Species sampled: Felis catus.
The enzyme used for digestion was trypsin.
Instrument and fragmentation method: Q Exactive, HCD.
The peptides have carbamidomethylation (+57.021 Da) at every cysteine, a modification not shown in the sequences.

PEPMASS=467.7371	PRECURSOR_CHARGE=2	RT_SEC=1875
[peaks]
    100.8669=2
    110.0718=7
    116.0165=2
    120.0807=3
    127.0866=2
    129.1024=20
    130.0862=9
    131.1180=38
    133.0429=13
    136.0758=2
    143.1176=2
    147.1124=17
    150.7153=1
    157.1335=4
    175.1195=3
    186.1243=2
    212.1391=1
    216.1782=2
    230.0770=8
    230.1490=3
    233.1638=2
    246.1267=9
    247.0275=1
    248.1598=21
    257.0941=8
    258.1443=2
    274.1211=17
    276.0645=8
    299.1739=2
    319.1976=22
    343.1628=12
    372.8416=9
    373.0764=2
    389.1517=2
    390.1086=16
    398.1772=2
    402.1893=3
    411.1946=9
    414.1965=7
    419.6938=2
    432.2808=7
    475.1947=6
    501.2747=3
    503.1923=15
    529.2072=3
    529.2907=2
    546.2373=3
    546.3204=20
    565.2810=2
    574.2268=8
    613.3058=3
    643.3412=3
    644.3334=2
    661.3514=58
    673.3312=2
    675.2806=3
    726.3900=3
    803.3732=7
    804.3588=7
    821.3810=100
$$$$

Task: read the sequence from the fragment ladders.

Precursor record: m/z 467.7371 | charge 2+ | neutral mass 933.460 Da.

y ions, from the C-terminus, starting at water plus a proton (19.018):
y1 147.1124: +128.0946 = K
y2 248.1598: +101.0474 = T
y3 319.1976: +71.0378 = A
y4 432.2808: +113.0832 = L/I
y5 546.3204: +114.0396 = N
y6 661.3514: +115.0310 = D
y7 821.3810: +160.0296 = C(+57.02)
Beyond the last y ion, up to the whole peptide (MH+): 113.09 = L/I

We read the b series from the N-terminus, starting from a proton (1.007):
b2 274.1211: +273.1138 = possibly C(+57.02) + L/I, or S + W
b3 389.1517: +115.0306 = D
b4 503.1923: +114.0406 = N

ICDNLATK matches; calculated mass 933.459 Da. Note that the steps do not separate L from I.

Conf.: 0.99
Peak identities: {"y1-H2O+": 129.1024, "y1-NH3+": 130.0862, "C(cam) immonium": 133.0429, "y1+": 147.1124, "int DN": 230.0770, "y2-H2O+": 230.1490, "a2+": 246.1267, "y2+": 248.1598, "b2+": 274.1211, "int CD": 276.0645, "y3+": 319.1976, "int DNL": 343.1628, "b3+": 389.1517, "int CDN": 390.1086, "y7-H2O++": 402.1893, "y7++": 411.1946, "int DNLA": 414.1965, "y4+": 432.2808, "a4+": 475.1947, "b4+": 503.1923, "y5+": 546.3204, "y6-H2O+": 643.3412, "y6+": 661.3514, "y7-H2O+": 803.3732, "y7-NH3+": 804.3588, "y7+": 821.3810}